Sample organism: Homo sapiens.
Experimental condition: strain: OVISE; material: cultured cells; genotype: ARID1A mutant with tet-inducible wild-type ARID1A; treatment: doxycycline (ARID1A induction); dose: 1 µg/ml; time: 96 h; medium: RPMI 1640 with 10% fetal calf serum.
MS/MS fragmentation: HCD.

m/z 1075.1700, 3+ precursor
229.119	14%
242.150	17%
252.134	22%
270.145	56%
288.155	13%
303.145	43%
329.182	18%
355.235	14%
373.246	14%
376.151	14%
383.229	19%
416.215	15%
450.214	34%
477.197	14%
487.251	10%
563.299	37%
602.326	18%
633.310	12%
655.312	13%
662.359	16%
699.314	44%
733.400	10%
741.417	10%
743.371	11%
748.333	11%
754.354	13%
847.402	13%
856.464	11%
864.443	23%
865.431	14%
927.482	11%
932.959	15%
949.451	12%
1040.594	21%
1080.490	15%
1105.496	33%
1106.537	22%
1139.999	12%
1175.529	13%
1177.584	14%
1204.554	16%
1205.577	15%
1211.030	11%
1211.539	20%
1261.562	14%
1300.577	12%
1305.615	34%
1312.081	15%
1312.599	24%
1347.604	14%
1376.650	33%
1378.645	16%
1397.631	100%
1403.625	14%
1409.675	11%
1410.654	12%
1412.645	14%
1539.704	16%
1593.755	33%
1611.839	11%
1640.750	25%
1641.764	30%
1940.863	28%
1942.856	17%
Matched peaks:
303.145,y2 +FH
450.214,y3 +F
563.299,y4 +L
662.359,y5 +V
733.400,y6 +A
864.443,y7 +M
1177.584,y10 +AEI
1940.863,y17
1139.999,y21^2
1175.529,y22^2 +A
1211.030,y23^2 +A
1261.562,y24^2 +T
1312.081,y25^2 +T
1347.604,y26^2 +A
288.155,b3 +ISS
270.145,b3-H2O
383.229,b4-H2O
927.482,b10-NH3
633.310,b14-NH3^2
1378.645,b28-NH3^2
329.182,internal SIQ
416.215,internal SSIQ
1211.539,y23^2 iso1
Peptide matches:
1) ISSIQATTAAGSGHPTSC[Carbamidomethyl]C[Carbamidomethyl]SAAEIMAVLFFH as its M+1 isotope, medium
2) ISSIQ[Deamidated]ATTAAGSGHPTSC[Carbamidomethyl]C[Carbamidomethyl]SAAEIMAVLFFH, very low
Deamidation and a 13C precursor both add about 1 Da.
Taxon: Homo sapiens | Neutral mass: 3222.488 Da (M+1 peak)